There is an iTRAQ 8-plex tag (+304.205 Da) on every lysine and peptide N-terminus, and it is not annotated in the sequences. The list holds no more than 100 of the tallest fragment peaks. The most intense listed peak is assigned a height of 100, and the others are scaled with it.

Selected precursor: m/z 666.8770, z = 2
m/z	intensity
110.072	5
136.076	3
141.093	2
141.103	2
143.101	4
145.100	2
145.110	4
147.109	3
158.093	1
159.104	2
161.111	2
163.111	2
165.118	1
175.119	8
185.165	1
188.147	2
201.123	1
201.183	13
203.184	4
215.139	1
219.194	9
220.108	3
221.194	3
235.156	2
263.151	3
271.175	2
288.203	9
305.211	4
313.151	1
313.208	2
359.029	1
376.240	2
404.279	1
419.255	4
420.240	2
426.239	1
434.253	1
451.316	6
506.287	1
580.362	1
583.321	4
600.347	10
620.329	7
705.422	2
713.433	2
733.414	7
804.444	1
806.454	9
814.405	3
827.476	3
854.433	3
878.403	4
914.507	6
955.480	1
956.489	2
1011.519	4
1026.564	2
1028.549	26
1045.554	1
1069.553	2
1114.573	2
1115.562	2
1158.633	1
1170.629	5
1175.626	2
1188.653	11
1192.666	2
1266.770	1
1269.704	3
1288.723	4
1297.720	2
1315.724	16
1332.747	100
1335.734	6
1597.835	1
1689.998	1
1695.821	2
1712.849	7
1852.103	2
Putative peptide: NSNIPTNLR
Est. probability: 99%
Runners-up: none
Modifications: only the fixed ones; Calculated monoisotopic mass: 1331.7464 Da; Error: -5.2 ppm; Share of listed intensity explained: 45%; Bond coverage: 6 of 8; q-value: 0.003; Organism: Homo sapiens; Neutral mass: 1331.739 Da; Cleavage: one end was not made by the enzyme
Interpreted peaks: 158.09 y1-NH3; 175.12 y1; 271.18 y2-NH3; 288.20 y2; 305.21 cleaved tag; 313.15 int PTN; 419.26 b1; 506.29 b2; 583.32 y5-NH3; 600.35 y5; 620.33 b3; 705.42 a4; 713.43 y6; 733.41 b4; 827.48 y7; 914.51 y8; 1045.55 b7; 1158.63 b8; 1332.75 p

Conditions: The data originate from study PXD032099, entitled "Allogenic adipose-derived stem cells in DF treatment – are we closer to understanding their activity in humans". Sample organism: Homo sapiens. Experimental condition: material: wound scraping; clinical group: neuropathic diabetic foot ulcer. The digestion used trypsin. The instrument used was Q Exactive. The software merged each recognised isotope cluster into one peak at charge 1.